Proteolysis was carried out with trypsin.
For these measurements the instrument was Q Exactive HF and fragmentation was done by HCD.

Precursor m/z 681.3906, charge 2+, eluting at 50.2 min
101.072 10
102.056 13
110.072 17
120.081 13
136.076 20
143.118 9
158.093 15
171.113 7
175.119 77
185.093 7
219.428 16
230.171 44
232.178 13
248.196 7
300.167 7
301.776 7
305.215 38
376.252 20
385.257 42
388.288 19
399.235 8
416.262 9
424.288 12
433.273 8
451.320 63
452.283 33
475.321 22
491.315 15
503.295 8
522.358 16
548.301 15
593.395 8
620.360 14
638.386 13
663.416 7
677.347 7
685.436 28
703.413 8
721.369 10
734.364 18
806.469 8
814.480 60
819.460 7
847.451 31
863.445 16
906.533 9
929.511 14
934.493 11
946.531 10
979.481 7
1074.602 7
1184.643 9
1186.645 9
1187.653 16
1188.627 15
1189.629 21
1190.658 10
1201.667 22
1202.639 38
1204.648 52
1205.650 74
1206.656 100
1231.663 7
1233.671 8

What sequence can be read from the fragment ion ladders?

The precursor, m/z 681.3906 with charge state 2+, has neutral mass 1360.767 Da.

Starting from water plus a proton (19.018), the y series reads from the C-terminus:
y1 175.119: +156.101 = R
y? 416.262: +241.143 = maybe L/I + Q; order not shown
y? 685.436: +269.174 = maybe L/I + R; order not shown
y? 814.480: +129.044 = E
y? 929.511: +115.031 = D
End of the y ladder to MH+: 432.26 = Q with the terminal +304.21

b ions read from the N-terminal end; the starting point is a proton (1.007):
b1 433.273: +432.266 = Q with the terminal +304.21
b2 548.301: +115.028 = D
b3 677.347: +129.046 = E
b4 734.364: +57.017 = G
b5 847.451: +113.087 = L/I
b6 946.531: +99.080 = V

The steps fix (+304.21)-QDEGLV[gap 241.143]R, where a mass stands for residues that they leave open. L is written for L/I.

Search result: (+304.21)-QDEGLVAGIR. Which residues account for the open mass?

AGI accounts for the 241.143 gap (calc. 241.143).
Total: 1360.764 Da calculated, 1360.767 Da from the precursor.

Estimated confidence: 0.99
Identified fragments:
101.072	Q immonium
102.056	E immonium
158.093	y1-17
175.119	y1
305.215	cleaved tag
399.235	y4-17
416.262	y4
433.273	b1
548.301	b2
677.347	b3
685.436	y7
734.364	b4
814.480	y8
819.460	a5
847.451	b5
929.511	y9
946.531	b6
1187.653	b9